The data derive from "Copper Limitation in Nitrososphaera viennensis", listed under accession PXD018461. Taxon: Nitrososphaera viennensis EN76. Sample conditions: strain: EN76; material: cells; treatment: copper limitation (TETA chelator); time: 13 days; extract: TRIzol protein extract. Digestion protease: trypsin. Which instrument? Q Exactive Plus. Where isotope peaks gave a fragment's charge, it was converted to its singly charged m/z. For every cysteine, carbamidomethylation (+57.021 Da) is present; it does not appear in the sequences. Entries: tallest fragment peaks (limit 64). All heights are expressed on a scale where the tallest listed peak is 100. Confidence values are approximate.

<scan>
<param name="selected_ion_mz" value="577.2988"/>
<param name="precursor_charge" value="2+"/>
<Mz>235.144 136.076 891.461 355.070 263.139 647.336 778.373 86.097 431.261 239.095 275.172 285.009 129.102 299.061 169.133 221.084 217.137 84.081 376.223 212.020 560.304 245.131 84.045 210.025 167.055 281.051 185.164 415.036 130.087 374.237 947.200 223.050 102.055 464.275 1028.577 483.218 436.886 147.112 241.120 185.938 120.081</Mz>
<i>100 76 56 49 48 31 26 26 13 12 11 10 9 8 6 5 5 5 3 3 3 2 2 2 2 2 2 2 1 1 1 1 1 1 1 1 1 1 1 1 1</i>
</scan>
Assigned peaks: 147.112 -> y1; 275.172 -> y3; 374.237 -> y4; 431.261 -> y5; 560.304 -> y6; 647.336 -> y7; 778.373 -> y8; 891.461 -> y9; 263.139 -> b2; 376.223 -> b3; 129.102 -> y1-H2O; 130.087 -> y1-NH3; 245.131 -> b2-H2O; 235.144 -> a2; 84.045 -> immonium E-H2O; 84.081 -> immonium K-NH3; 86.097 -> immonium L/I; 102.055 -> immonium E; 136.076 -> immonium Y
Proposed peptides:
  YVLMSEGVGAK - secure, 99%
Formula: C51H84N12O16S
Theoretical neutral mass: 1152.5849 Da
Precursor mass error: -1.6 ppm
Bond coverage: 8 of 10
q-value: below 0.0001
From protein: Small ribosomal subunit protein eS6 (rps6e, A0A060HTL8)
Position in protein: 73-83
Protein's organism: Nitrososphaera viennensis